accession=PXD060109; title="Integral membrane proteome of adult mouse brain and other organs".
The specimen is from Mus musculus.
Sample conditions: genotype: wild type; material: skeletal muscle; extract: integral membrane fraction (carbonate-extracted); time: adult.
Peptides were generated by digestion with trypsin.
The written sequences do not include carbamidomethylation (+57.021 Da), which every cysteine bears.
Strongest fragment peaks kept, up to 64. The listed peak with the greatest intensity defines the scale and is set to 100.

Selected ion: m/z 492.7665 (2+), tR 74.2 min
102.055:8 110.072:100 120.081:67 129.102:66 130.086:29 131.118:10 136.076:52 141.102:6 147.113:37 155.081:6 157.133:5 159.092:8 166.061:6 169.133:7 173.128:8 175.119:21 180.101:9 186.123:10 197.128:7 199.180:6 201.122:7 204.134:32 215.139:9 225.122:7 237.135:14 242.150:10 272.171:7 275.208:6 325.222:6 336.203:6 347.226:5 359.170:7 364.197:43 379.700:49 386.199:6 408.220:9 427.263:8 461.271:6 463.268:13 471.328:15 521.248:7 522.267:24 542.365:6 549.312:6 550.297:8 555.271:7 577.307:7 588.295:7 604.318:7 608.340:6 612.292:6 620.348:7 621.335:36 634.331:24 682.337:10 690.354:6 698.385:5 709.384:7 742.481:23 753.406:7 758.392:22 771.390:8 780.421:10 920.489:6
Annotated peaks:
110.072,immonium H
120.081,immonium F
129.102,y1-H2O
379.700,y7++
364.197,b3
147.113,y1
621.335,y6
204.134,y2
130.086,y1-NH3
634.331,b6
522.267,y5
758.392,y7
237.135,int VH
463.268,b4
186.123,y2-H2O
408.220,y4
577.307,b5
336.203,a3
549.312,a5
Best match: (fo)-VVHVNGFGK, probability 85%
Modified residues: formylation on the N-terminus; Elemental formula: C45H69N13O12; Error: -0.4 ppm; Cleavages seen: 7 of 8; Protein match: Dihydrolipoyl dehydrogenase, mitochondrial (Dld, O08749); Position in protein: 147-155; Protein's organism: Mus musculus